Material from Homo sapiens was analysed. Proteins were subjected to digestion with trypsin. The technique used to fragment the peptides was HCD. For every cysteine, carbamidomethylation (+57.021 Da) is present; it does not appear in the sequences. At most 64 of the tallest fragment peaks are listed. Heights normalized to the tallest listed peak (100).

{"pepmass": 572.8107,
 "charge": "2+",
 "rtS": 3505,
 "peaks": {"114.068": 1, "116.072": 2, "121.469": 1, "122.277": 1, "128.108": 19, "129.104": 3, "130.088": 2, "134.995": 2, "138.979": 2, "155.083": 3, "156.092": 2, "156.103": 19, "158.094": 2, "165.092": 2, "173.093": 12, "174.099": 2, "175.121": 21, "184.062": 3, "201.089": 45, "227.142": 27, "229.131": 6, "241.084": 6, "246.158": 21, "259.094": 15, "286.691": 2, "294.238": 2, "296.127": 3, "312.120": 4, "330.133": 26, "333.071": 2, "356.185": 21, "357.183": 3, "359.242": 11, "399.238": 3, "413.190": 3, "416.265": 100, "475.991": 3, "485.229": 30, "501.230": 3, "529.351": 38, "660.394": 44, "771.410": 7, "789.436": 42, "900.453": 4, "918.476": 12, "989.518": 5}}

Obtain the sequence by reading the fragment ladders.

The neutral mass is 1143.607 Da for the 2+ precursor at m/z 572.8107.

y series, reading in from the C-terminus, initial value water plus a proton (19.018):
y1 175.121: +156.103 = R
y2 246.158: +71.037 = A
y3 359.242: +113.084 = L/I
y4 416.265: +57.023 = G
y5 529.351: +113.086 = L/I
y6 660.394: +131.043 = M
y7 789.436: +129.042 = E
y8 918.476: +129.040 = E
y9 989.518: +71.042 = A
Interval from the last y ion to the full peptide (MH+): 155.10 = L/I with the terminal +42.01

b series, N-terminal residue first, counted from a proton (1.007):
b1 156.103: +155.096 = L/I with the terminal +42.01
b2 227.142: +71.039 = A
b3 356.185: +129.043 = E
b4 485.229: +129.044 = E

This spectrum was matched to (+42.01)-LAEEMLGLAR, which has a computed mass of 1143.596 Da. The steps do not tell L from I, so the letters chosen there are not shown by the ladders.

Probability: 0.99
Peak identities: y1 (175.121), y2 (246.158), y3 (359.242), y4 (416.265), y5 (529.351), y6 (660.394), y7 (789.436), y8 (918.476), y9 (989.518), b1 (156.103), b2 (227.142), b3 (356.185), b4 (485.229), y1-17 (158.094), y2-17 (229.131), y4-17 (399.238), a1 (128.108), int AE-28 (173.093), int AE (201.089), int EE-18 (241.084), int EE (259.094), int AEE-18 (312.120), int AEE (330.133)